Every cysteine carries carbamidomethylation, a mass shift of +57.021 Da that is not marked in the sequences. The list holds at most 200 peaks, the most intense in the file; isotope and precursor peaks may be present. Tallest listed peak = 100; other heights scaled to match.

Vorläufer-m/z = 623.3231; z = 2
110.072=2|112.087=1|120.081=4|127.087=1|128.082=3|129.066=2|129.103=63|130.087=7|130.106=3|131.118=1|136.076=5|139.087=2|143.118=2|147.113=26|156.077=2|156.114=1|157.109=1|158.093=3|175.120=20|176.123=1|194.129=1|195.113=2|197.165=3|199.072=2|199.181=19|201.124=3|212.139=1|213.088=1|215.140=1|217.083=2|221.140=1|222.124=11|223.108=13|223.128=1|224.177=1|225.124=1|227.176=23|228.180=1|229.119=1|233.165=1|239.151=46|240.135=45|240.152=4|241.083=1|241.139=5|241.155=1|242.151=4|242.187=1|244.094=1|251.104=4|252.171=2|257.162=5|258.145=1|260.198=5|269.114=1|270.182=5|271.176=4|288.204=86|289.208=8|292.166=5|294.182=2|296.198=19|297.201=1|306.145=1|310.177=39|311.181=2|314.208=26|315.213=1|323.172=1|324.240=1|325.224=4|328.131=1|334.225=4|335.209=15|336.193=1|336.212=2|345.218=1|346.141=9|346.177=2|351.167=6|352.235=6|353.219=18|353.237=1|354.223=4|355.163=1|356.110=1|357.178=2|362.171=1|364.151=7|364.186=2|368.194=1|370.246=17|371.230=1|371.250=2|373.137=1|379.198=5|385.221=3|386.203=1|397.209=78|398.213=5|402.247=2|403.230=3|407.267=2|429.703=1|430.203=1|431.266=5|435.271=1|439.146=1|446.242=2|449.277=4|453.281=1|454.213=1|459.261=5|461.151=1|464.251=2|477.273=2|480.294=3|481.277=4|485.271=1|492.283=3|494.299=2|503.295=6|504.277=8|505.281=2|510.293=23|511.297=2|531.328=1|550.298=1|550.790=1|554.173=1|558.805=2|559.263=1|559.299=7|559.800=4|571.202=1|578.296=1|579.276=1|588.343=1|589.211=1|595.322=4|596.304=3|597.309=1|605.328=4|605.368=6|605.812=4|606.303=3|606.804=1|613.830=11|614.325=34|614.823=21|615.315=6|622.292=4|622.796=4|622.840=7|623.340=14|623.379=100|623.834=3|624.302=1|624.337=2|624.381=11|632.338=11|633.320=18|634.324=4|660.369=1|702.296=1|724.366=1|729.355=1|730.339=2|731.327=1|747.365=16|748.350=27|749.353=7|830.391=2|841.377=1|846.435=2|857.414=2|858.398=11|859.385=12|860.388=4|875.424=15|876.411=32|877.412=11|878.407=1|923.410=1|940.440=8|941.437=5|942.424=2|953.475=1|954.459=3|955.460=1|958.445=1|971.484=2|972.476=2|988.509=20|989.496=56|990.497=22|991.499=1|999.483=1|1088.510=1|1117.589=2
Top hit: QKLQDETN(+0.98)LR (prob. 0.99)
Modified residues: deamidation on N8
Formula: C51H88N16O20
Monoisotopic mass: 1244.6361 Da
Intensity explained: 44%
Cleavages seen: 9 of 9
Protein: Glial fibrillary acidic protein (GFAP, P14136)
Residues: 153-162
Taxon: Homo sapiens
Observed mass: 1244.632 Da
Order taken from the database: none
What each peak is:
112.087 → R-17 immonium
157.109 → y1-18
158.093 → y1-17
175.120 → y1
176.123 → y1 M+1
199.072 → int. TN(+0.98)-18
201.124 → int. N(+0.98)L-28
217.083 → int. TN(+0.98)
229.119 → int. N(+0.98)L
239.151 → b2-18
240.135 → b2-17
240.152 → b2-18 M+1
241.139 → b2-17 M+1
241.155 → b2-18 M+2
242.151 → int. LQ
242.187 → int. KL
244.094 → int. QD
257.162 → b2
271.176 → y2-17
288.204 → y2
289.208 → y2 M+1
352.235 → b3-18
353.219 → b3-17
353.237 → b3-18 M+1
354.223 → b3-17 M+1
357.178 → int. LQD
370.246 → b3
371.250 → b3 M+1
373.137 → int. QDE
385.221 → y3-18
386.203 → y3-17
403.230 → y3
429.703 → y7-18^2
430.203 → y7-18^2 M+1
461.151 → int. DETN(+0.98)
480.294 → b4-18
481.277 → b4-17
485.271 → int. KLQD
504.277 → y4
505.281 → y4 M+1
550.298 → y9-18^2
550.790 → y9-17^2
559.299 → y9^2
559.800 → y9^2 M+1
595.322 → b5-18
596.304 → b5-17
597.309 → b5-17 M+1
614.325 → precursor-18^2
614.823 → precursor-18^2 M+1
615.315 → y5-18
633.320 → y5
634.324 → y5 M+1
724.366 → b6-18
730.339 → y6-18
731.327 → y6-17
748.350 → y6
749.353 → y6 M+1
858.398 → y7-18
859.385 → y7-17
860.388 → y7-17 M+1
876.411 → y7
877.412 → y7 M+1
878.407 → y7 M+2
940.440 → b8-18
941.437 → b8-18 M+1
958.445 → b8
971.484 → y8-18
972.476 → y8-17
989.496 → y8
990.497 → y8 M+1
991.499 → y8 M+2
1117.589 → y9

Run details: Species sampled: Homo sapiens. Sample details: clinical group: histologically normal; time: adult; material: spinal cord; extract: SDS-PAGE gel protein fractionation; method: gel fractionation, LTQ Orbitrap Elite; fraction: 16. The proteins were cleaved with trypsin. The spectra were recorded with HCD fragmentation.